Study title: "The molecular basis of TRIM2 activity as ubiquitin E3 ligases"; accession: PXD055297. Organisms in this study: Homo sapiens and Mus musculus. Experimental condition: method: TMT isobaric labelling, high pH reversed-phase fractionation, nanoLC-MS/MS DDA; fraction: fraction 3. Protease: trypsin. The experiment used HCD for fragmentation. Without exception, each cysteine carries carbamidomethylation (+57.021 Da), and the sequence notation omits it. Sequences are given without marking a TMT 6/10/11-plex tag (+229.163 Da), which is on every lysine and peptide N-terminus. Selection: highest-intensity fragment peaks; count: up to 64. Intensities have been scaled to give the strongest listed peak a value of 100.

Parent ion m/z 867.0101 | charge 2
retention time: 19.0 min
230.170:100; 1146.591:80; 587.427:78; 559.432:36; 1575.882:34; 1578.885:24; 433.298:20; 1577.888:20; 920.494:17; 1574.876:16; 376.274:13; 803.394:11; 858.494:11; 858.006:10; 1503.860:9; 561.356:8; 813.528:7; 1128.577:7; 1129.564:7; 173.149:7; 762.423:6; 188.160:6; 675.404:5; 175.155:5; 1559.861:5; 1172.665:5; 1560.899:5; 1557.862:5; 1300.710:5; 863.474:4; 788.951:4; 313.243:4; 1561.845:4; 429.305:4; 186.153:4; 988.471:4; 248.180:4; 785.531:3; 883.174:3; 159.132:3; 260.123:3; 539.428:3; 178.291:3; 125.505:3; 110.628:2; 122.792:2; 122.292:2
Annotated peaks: 376.274 y1, 433.298 y2, 561.356 y3, 675.404 y4, 762.423 y5, 863.474 y6, 920.494 y7, 1146.591 y9, 587.427 b1, 813.528 b3, 1172.665 b7, 1300.710 b8, 1128.577 y9-H2O, 1129.564 y9-NH3, 559.432 a1, 785.531 a3, 858.006 precursor-H2O++, 858.494 precursor-NH3++, 230.170 cleaved tag
Top hit: KPEGTSNQGK (almost certain)
Theoretical neutral mass: 1732.0088 Da
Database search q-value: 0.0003
Protein: Ribosome-binding protein 1 (Rrbp1, Q99PL5)
Species: Mus musculus